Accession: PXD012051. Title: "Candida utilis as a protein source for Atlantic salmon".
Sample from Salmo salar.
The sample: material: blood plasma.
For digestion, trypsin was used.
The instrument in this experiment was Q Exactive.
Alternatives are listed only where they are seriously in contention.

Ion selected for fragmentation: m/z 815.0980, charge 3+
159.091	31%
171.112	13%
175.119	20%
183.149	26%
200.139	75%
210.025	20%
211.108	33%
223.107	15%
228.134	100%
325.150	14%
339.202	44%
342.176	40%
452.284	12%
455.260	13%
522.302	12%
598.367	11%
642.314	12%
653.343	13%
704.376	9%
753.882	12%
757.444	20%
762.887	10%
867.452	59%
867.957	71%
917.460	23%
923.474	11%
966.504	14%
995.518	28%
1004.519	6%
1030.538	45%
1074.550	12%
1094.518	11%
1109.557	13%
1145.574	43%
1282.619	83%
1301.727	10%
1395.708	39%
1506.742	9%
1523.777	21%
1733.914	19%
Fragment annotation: 171.112 -> internal LG; 175.119 -> y1; 200.139 -> a2; 211.108 -> b2-NH3; 228.134 -> b2; 325.150 -> b3-NH3; 339.202 -> internal PIQ; 342.176 -> b3; 452.284 -> internal PIQI; 455.260 -> b4; 522.302 -> y4; 653.343 -> y5; 704.376 -> internal PIQIHD; 753.882 -> y12-NH3²⁺; 867.452 -> y14²⁺; 867.957 -> y14²⁺+i; 917.460 -> y7; 966.504 -> y16²⁺; 1030.538 -> y8; 1145.574 -> y9; 1282.619 -> y10; 1395.708 -> y11; 1506.742 -> y12-NH3; 1523.777 -> y12; 1733.914 -> y14
Possible sequences: {"NLNLGPTPIQIHDLTYMFLSR": "99%"}
Formula: C111H175N29O31S; Precursor error: -0.3 ppm; Matched intensity: 78%; Peptide ends: one end was not made by the enzyme; Residues whose order the peaks leave open: N1-L2, P6-T7, P8-I9, T15-Y16, F18-S20